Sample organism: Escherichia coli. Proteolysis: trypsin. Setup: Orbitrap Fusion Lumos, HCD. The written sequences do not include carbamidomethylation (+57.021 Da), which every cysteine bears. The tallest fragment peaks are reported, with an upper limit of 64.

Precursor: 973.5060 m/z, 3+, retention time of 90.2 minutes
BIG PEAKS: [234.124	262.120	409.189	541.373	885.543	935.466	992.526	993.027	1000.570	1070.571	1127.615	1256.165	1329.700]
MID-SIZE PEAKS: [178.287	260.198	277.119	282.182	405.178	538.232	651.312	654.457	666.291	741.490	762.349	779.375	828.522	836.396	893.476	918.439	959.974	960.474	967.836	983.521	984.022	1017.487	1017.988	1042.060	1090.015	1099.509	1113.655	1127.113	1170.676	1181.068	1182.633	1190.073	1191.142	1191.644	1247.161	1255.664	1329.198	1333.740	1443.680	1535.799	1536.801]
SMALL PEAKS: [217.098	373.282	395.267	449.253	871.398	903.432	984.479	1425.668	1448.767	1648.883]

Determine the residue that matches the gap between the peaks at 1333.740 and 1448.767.
A difference of 115.027 is observed; it matches aspartate (D), residue mass 115.027.

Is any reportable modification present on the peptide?
Modifications to report: none.

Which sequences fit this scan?
NFFEQLGVPTHLSDYGLDGSSIPALLK
How sure: 0.99

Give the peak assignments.
ion	m/z
a2	234.124
y2	260.198
b2	262.120
int(FE)	277.119
int(IPA)	282.182
y3	373.282
int(IPAL)	395.267
int(FEQ)	405.178
b3	409.189
int(PTHL)	449.253
b4	538.232
y5	541.373
int(PTHLSD)	651.312
y6	654.457
b5	666.291
y7	741.490
b6-NH3	762.349
b6	779.375
y8	828.522
b7	836.396
y9	885.543
y17^2	893.476
b16^2	903.432
b8-NH3	918.439
b8	935.466
b17^2	959.974
b17^2+i	960.474
precursor-NH3^3	967.836
y19-H2O^2	983.521
y19-H2O^2+i	984.022
y19^2	992.526
y19^2+i	993.027
y10	1000.570
b18^2	1017.487
b18^2+i	1017.988
y20^2	1042.060
y21^2	1070.571
y11	1113.655
y22^2	1127.113
y22^2+i	1127.615
y12	1170.676
b22-NH3^2	1181.068
y23-NH3^2	1182.633
y23^2	1191.142
y23^2+i	1191.644
y24-NH3^2	1247.161
y24^2	1255.664
y24^2+i	1256.165
y25^2	1329.198
y25^2+i	1329.700
y13	1333.740
y14	1448.767
y15	1535.799
y15+i	1536.801
y16	1648.883

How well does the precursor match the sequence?
Using the theoretical m/z of 973.5027, one obtains an error of +3.4 ppm.

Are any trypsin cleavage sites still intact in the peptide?
None present.